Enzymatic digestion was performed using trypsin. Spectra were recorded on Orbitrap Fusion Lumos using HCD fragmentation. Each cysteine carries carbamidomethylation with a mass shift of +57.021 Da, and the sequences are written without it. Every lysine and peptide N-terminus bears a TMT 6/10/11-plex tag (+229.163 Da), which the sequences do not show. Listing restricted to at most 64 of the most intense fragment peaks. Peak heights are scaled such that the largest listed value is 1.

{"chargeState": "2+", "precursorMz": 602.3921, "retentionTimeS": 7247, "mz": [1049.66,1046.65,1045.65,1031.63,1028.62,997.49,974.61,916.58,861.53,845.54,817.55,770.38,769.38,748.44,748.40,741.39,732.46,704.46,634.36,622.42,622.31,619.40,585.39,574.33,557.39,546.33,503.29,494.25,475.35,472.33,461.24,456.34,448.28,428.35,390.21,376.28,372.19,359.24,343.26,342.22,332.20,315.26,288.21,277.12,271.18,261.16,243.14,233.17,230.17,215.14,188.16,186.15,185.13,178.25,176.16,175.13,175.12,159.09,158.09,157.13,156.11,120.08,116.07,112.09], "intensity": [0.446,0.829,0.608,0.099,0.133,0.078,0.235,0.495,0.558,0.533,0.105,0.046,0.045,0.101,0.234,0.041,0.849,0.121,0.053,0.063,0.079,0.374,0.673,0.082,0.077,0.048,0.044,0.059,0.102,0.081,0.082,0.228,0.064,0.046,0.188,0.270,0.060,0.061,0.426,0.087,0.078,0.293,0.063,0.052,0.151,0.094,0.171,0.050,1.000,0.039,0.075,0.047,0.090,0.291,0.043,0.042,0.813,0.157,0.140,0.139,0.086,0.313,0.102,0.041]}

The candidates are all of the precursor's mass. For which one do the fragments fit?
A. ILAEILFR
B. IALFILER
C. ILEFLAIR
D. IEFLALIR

The answer is C. Matching the b and y ions to the spectrum gives 5 for A, 3 for B, 13 for C and 7 for D.

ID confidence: 99%
Peak annotations: 175.12 -> y1, 288.21 -> y2, 359.24 -> y3, 472.33 -> y4, 619.40 -> y5, 748.44 -> y6, 861.53 -> y7, 343.26 -> b1, 456.34 -> b2, 585.39 -> b3, 732.46 -> b4, 845.54 -> b5, 916.58 -> b6, 158.09 -> y1-NH3, 271.18 -> y2-NH3, 342.22 -> y3-NH3, 315.26 -> a1, 428.35 -> a2, 557.39 -> a3, 704.46 -> a4, 817.55 -> a5, 157.13 -> int. LA-CO, 185.13 -> int. LA, 215.14 -> int. LE-CO, 233.17 -> int. FL-CO, 243.14 -> int. LE, 261.16 -> int. FL, 277.12 -> int. EF, 332.20 -> int. FLA, 372.19 -> int. LEF-H2O, 390.21 -> int. LEF, 461.24 -> int. EFLA, 503.29 -> int. LEFL, 112.09 -> immonium R-NH3, 120.08 -> immonium F, 230.17 -> whole tag